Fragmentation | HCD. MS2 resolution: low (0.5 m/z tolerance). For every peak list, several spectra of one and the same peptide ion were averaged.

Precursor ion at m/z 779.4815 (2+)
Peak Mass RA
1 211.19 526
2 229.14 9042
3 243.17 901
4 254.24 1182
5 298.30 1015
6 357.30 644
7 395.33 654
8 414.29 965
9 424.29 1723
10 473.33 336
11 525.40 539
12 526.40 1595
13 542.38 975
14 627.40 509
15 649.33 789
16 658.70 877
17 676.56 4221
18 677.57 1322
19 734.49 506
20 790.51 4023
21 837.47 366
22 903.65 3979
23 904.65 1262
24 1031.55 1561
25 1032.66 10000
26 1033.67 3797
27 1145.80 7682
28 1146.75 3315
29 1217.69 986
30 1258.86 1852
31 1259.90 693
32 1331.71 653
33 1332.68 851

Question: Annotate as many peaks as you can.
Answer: 676.56 y6; 790.51 y7 +N; 903.65 y8 +I; 1032.66 y9 +E; 1145.80 y10 +I; 1258.86 y11 +L; 229.14 b2 +DL; 526.40 b5 +ALI; 211.19 b2-H2O; 395.33 b4-H2O; 627.40 a6; 677.57 y6 M+1; 904.65 y8 M+1; 1033.67 y9 M+1; 1146.75 y10 M+1; 1259.90 y11 M+1

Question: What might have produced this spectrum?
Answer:
1. DLALIEINPL[Label:13C(6)]VITK: 99%